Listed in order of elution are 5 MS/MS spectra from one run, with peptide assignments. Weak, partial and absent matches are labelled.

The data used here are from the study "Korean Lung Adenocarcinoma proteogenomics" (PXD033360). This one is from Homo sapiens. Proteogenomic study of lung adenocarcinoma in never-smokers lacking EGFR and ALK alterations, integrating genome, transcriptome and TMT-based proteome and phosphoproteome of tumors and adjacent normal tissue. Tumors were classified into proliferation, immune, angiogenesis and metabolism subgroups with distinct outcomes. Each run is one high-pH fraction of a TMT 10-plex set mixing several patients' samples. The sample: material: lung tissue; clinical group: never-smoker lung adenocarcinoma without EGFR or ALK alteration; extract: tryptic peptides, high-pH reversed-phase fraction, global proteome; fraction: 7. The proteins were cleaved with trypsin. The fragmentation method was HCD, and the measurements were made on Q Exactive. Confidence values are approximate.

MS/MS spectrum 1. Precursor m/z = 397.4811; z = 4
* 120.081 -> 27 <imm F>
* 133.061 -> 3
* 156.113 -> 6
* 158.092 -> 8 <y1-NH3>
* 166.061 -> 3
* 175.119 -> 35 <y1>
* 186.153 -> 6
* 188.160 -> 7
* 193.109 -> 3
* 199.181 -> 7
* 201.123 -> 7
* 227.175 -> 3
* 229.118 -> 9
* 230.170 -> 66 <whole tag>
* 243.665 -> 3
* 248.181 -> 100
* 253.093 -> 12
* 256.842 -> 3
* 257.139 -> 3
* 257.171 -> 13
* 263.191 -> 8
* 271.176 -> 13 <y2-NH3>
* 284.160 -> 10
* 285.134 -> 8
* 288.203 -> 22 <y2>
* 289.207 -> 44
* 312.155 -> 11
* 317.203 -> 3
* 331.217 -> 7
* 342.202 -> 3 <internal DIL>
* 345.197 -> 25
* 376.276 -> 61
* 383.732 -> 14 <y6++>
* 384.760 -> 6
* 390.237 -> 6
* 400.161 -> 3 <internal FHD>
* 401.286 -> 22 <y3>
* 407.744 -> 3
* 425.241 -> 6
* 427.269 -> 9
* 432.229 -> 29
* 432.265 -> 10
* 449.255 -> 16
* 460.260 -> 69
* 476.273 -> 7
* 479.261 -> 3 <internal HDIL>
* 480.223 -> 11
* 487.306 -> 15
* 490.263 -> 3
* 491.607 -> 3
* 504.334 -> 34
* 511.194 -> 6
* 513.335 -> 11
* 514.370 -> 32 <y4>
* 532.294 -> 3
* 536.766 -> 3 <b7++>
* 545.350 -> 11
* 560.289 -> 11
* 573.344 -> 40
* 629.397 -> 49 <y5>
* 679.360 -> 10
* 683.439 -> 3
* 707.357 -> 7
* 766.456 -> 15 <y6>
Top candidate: (tmt)-LSDQFHDILIR picked at isotope +1
Assignment confidence: very likely, 90%
Competing matches: nothing close
Modifications: a TMT 6/10/11-plex tag on the N-terminus
Elemental formula: C69[13C]4H117N18[15N]O20
Calculated monoisotopic mass: 1584.8827 Da
From protein: Programmed cell death protein 6 (PDCD6, O75340)
Protein positions: 126-136
Neutral mass: 1585.895 Da (M+1 peak)

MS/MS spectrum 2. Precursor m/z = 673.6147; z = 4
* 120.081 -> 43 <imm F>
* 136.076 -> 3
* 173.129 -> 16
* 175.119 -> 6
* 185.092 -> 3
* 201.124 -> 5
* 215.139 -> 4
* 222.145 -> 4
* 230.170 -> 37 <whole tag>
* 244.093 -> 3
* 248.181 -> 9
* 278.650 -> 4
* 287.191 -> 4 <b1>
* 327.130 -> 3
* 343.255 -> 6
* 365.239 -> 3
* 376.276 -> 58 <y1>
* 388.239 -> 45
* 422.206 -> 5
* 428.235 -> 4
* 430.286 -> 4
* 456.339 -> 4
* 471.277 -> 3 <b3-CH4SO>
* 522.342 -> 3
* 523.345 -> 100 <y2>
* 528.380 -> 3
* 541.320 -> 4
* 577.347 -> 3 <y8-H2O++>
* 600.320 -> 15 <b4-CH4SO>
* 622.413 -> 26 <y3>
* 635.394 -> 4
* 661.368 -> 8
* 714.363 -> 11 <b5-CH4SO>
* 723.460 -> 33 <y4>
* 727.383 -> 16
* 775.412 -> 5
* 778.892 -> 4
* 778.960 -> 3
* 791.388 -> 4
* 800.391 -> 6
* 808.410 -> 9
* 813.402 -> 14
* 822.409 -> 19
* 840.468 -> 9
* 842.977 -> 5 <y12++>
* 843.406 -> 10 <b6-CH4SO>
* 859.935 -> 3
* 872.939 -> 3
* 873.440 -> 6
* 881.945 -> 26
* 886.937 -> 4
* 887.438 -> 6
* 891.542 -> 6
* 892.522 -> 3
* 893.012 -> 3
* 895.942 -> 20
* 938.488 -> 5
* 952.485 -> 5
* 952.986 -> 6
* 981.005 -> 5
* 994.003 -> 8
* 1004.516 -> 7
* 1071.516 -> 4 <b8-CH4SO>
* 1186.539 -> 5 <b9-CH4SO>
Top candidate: (tmt)-GM(ox)TENEVEDRLTSFITVFK(tmt) picked at isotope +1
Assignment confidence: likely, 70%
Competing matches: another sequence or form (long shot, 30%)
Neutral mass: 2690.430 Da (M+1 peak)

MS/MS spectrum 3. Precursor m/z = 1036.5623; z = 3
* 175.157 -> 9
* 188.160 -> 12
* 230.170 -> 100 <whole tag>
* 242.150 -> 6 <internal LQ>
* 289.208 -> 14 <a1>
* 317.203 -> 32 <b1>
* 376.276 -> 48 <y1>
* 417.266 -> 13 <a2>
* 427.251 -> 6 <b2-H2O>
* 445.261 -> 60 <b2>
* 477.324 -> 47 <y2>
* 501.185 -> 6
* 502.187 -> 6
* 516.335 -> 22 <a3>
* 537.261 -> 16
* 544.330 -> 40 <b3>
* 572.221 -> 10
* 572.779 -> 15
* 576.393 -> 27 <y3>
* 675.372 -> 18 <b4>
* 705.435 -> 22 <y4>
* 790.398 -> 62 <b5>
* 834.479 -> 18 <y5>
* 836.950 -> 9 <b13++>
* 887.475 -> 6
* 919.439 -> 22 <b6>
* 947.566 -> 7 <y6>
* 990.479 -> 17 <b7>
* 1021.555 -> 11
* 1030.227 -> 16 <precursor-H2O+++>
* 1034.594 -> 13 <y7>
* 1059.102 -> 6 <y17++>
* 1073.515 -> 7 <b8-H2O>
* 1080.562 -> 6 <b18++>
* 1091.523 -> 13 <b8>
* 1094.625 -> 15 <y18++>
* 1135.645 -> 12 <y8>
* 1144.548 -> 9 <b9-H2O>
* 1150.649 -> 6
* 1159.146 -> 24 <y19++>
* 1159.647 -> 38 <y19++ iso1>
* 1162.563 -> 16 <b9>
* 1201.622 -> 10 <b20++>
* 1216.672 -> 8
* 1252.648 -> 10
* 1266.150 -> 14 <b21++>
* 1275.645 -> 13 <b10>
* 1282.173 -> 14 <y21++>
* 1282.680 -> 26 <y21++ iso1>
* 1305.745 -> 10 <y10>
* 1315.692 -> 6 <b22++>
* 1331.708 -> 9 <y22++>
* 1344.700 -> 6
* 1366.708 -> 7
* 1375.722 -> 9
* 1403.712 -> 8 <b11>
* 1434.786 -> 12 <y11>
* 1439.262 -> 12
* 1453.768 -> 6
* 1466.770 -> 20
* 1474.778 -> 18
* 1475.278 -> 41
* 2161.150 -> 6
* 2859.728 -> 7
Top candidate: (tmt)-SQVMDEATALQLREGLTSIEEVTK(tmt) picked at isotope +1
Assignment confidence: near certain, 99%
Competing matches: nothing close
Modifications: a TMT 6/10/11-plex tag on the N-terminus and a TMT 6/10/11-plex tag on K24
Elemental formula: C127[13C]8H230N32[15N]2O46S
Calculated monoisotopic mass: 3105.6633 Da
From protein: Plectin (PLEC, Q15149)
Protein positions: 4037-4060
Neutral mass: 3106.665 Da (M+1 peak)

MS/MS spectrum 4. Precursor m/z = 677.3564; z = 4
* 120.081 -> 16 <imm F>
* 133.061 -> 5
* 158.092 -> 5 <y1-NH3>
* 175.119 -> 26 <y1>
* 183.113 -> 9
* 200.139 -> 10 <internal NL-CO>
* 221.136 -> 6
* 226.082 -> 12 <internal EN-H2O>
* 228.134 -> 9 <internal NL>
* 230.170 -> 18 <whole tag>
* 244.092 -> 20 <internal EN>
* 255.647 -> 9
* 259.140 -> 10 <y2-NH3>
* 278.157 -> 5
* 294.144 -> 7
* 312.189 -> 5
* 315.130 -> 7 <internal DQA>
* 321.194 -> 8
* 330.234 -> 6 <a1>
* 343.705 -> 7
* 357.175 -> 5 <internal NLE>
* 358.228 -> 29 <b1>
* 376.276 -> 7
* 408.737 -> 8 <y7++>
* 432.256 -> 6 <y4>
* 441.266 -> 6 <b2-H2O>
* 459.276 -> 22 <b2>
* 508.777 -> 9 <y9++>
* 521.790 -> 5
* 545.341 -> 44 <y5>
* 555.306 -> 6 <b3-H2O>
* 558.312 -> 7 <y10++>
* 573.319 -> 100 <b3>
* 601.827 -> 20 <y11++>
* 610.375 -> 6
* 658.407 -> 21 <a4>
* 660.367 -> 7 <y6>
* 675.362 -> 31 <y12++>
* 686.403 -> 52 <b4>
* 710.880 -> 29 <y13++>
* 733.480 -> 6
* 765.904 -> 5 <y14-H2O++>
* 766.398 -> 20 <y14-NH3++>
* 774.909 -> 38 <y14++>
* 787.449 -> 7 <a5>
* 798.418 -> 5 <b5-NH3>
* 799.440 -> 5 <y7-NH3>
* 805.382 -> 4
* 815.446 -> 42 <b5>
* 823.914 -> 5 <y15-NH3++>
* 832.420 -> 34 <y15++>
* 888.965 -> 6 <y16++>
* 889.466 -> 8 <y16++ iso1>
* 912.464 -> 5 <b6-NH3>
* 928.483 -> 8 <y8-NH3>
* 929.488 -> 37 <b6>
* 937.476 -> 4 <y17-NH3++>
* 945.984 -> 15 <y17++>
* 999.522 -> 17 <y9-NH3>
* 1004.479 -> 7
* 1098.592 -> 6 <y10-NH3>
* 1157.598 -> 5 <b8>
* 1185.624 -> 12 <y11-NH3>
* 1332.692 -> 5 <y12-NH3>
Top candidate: (tmt)-QTNLENLDQAFSVAERDLGVTR picked at isotope +1
Assignment confidence: near certain, 99%
Competing matches: nothing close
Modifications: a TMT 6/10/11-plex tag on the N-terminus
Elemental formula: C112[13C]4H190N33[15N]O40
Calculated monoisotopic mass: 2704.3983 Da
From protein: Plectin (PLEC, Q15149)
Protein positions: 350-371
Neutral mass: 2705.396 Da (M+1 peak)

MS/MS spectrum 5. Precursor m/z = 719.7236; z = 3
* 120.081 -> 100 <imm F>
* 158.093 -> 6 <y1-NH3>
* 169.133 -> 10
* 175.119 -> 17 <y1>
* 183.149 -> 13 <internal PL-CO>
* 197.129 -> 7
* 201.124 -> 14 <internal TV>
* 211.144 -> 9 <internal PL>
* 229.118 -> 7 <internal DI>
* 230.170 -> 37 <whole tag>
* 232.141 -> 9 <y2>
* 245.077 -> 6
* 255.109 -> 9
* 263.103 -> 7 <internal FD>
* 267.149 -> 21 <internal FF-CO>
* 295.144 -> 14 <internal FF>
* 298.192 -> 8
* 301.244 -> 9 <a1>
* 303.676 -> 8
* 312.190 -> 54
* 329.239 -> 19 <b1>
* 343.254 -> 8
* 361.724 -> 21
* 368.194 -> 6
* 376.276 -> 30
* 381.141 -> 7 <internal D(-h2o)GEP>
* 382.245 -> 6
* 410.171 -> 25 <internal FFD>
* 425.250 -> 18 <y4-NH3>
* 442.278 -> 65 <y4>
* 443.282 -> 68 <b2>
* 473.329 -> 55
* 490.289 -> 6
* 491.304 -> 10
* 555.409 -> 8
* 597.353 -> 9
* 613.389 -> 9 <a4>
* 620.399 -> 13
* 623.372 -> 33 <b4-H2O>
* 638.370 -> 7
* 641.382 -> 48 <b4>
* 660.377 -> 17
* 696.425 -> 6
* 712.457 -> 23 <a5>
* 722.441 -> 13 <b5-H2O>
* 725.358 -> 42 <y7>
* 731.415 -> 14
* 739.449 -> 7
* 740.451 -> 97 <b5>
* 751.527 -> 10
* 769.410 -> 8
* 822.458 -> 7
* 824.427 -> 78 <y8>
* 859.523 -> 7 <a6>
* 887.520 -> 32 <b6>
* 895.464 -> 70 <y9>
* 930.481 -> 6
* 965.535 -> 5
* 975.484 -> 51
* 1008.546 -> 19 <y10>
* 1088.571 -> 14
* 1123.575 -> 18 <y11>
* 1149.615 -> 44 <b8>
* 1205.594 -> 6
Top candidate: (tmt)-VNPTVFFDIAVD(-h2o)GEPLGR
Assignment confidence: toss-up, 60%
Competing matches: (tmt)-VNPTVFFDIAVDGE(-h2o)PLGR (long shot, 30%)
These differ only in where the modification sits.
From protein: Peptidyl-prolyl cis-trans isomerase A (PPIA, P62937)
Protein positions: 2-19
Neutral mass: 2156.149 Da